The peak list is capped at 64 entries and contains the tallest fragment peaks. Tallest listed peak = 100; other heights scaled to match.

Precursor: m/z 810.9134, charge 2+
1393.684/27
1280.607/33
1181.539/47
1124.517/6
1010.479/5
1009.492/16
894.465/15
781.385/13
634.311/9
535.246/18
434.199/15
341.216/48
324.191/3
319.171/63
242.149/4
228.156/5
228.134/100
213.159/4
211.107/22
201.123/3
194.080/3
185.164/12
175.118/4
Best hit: VQLVGDDLFVTN[Deamidated]GSR, probability 0.99
Calculated mass: 1619.8155 Da
Precursor error: -2.0 ppm
Explained intensity: 97%
Backbone bonds with an ion: 12 of 14
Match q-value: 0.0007
What each peak is:
175.118: y1
319.171: y3
434.199: y4
535.246: y5
634.311: y6
781.385: y7
894.465: y8
1009.492: y9
1124.517: y10
1181.539: y11
1280.607: y12
1393.684: y13
228.134: b2
341.216: b3
211.107: b2-NH3
324.191: b3-NH3
185.164: internal LV-CO
201.123: internal VT
213.159: internal LV
242.149: internal QL

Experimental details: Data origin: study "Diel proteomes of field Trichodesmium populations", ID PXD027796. Conditions of this sample: organism: Trichodesmium; material: colonies of mixed morphology; setting: open ocean surface, subtropical Atlantic; extract: SDS protein extract, tryptic digest. The proteins had been digested by trypsin. Source instrument: Q Exactive HF.